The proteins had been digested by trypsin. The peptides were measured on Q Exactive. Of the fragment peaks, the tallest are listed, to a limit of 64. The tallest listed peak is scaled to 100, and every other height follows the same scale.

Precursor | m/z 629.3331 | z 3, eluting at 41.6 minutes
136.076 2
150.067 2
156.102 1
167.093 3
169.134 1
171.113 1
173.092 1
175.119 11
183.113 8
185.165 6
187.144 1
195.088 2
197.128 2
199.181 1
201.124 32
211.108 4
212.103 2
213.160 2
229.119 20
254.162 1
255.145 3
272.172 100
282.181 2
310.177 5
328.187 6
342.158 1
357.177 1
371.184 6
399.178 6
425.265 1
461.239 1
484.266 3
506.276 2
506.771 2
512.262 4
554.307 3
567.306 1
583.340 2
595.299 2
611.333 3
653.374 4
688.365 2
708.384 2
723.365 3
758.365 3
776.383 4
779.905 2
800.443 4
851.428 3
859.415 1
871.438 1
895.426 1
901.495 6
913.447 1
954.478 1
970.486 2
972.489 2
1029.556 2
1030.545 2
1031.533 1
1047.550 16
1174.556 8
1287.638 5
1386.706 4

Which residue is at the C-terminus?
Arginine, symbol R.

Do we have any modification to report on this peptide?
No, nothing to report.

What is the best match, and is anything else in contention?
- EVVIGFGHPVYTISDPR	99%

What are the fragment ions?
136.076 imm(Y), 167.093 int GH-CO, 169.134 int PV-CO, 171.113 int IG, 175.119 y(1), 185.165 int VI-CO, 195.088 int GH, 197.128 int PV, 201.124 a(2), 211.108 b(2)-H2O, 213.160 int VI, 229.119 b(2), 254.162 y(2)-H2O, 255.145 y(2)-NH3, 272.172 y(2), 310.177 b(3)-H2O, 328.187 b(3), 342.158 int FGH, 399.178 int GFGH, 461.239 int PVYT, 688.365 y(6), 723.365 y(13)²⁺, 779.905 y(14)²⁺, 851.428 y(7), 1047.550 y(9)

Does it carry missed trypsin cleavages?
No missed cleavages.

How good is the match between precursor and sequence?
Calculated m/z 629.3317 implies an error of +2.2 ppm.

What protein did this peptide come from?
Citrate synthase (VL15_13380, A0A0J5ZXT2, Burkholderia cepacia), residues 269 to 285; number of other genes with the same peptide: 17.

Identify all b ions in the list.
b2 and b3.